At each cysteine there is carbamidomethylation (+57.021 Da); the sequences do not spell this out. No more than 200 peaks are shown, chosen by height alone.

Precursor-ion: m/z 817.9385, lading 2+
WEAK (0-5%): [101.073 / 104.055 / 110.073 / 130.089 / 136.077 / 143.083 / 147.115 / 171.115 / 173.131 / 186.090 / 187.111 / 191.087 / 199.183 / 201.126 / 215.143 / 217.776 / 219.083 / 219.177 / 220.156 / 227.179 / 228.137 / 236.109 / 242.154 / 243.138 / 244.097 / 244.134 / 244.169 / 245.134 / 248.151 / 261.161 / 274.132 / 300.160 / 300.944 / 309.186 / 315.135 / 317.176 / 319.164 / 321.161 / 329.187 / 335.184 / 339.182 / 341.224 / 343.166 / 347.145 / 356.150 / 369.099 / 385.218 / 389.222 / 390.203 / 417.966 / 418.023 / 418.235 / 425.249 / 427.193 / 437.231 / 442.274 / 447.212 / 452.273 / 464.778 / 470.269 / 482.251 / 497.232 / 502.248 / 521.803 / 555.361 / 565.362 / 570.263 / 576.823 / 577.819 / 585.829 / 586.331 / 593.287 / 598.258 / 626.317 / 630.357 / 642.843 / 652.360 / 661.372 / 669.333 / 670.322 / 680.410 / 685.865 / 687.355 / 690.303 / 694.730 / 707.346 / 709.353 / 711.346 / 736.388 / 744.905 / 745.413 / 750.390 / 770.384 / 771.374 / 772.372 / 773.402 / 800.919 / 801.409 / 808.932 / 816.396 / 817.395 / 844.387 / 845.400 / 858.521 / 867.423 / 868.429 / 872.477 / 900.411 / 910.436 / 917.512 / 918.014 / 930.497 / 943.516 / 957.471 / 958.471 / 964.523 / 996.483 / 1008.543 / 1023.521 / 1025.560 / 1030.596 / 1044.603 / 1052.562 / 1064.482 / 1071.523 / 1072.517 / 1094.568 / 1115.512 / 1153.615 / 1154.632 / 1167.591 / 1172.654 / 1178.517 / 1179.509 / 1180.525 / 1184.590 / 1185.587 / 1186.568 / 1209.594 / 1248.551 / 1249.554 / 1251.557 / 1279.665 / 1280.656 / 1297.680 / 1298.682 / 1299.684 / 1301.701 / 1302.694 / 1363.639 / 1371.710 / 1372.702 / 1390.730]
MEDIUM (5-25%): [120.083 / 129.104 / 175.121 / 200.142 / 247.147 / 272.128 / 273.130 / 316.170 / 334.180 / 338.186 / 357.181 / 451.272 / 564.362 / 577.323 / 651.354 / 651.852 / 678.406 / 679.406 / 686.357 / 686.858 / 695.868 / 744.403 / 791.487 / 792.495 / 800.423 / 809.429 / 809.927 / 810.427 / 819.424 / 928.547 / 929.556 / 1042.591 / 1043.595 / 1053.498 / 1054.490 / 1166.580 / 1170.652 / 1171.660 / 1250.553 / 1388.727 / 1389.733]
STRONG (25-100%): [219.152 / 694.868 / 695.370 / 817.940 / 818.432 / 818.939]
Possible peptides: {"FVSMQNHLNLLYR": "very strong"}
PTMs: none; Theoretical neutral mass: 1633.8399 Da; Backbone bonds with an ion: 12 of 12; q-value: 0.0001; Observed mass: 1633.862 Da; Residues whose order the peaks leave open: none
Assigned peaks: 175.121: y1 +R, 338.186: y2 +Y, 451.272: y3 +L, 564.362: y4 +L, 678.406: y5 +N, 791.487: y6 +L, 928.547: y7 +H, 464.778: y7(2+), 1042.591: y8 +N, 521.803: y8(2+), 1170.652: y9 +Q, 585.829: y9(2+), 1301.701: y10 +M, 651.354: y10(2+), 1388.727: y11 +S, 694.868: y11(2+), 744.403: y12(2+) +V, 247.147: b2 +FV, 334.180: b3 +S, 593.287: b5 +MQ, 844.387: b7 +NH, 957.471: b8 +L, 1071.523: b9 +N, 1297.680: b11 +LL, 321.161: y2-17, 661.372: y5-17, 1025.560: y8-17, 1153.615: y9-17, 577.323: y9-17(2+), 642.843: y10-17(2+), 1371.710: y11-17, 685.865: y11-18(2+), 686.357: y11-17(2+), 316.170: b3-18, 447.212: b4-18, 690.303: b6-17, 1053.498: b9-18, 219.152: a2, 816.396: a7, 808.932: prec-18(2+), 809.429: prec-17(2+), 817.940: prec(2+), 187.111: internal-VS, 191.087: internal-SM-28, 199.183: internal-LL-28, 200.142: internal-LN-28, 219.083: internal-SM, 227.179: internal-LL, 228.137: internal-LN, 341.224: internal-LNL, 347.145: internal-SMQ, 101.073: immonium Q, 104.055: immonium M, 110.073: immonium H, 120.083: immonium F, 136.077: immonium Y, 220.156: a2 M+1, 248.151: b2 M+1, 317.176: b3-18 M+1, 335.184: b3 M+1, 452.273: y3 M+1, 565.362: y4 M+1, 577.819: y9-17(2+) M+1, 586.331: y9(2+) M+1, 651.852: y10(2+) M+1, 679.406: y5 M+1, 680.410: y5 M+2, 686.858: y11-17(2+) M+1, 687.355: y11-17(2+) M+2, 695.370: y11(2+) M+1, 695.868: y11(2+) M+2, 744.905: y12(2+) M+1, 745.413: y12(2+) M+2, 792.495: y6 M+1, 809.927: prec-17(2+) M+1, 810.427: prec-17(2+) M+2, 817.395: a7 M+1, 929.556: y7 M+1, 958.471: b8 M+1, 1043.595: y8 M+1, 1044.603: y8 M+2, 1072.517: b9 M+1, 1171.660: y9 M+1, 1172.654: y9 M+2, 1298.682: b11 M+1, 1299.684: b11 M+2, 1302.694: y10 M+1, 1372.702: y11-17 M+1, 1389.733: y11 M+1, 1390.730: y11 M+2

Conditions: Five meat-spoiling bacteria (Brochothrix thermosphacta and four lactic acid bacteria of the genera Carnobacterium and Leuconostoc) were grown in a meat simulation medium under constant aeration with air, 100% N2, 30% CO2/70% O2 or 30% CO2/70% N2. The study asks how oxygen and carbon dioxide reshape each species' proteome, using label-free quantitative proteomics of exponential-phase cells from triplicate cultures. Recorded for this sample: material: bacterial cells; medium: meat simulation medium; time: exponential growth phase. Protein digestion was performed with trypsin. Acquisition: HCD on Q Exactive HF-X.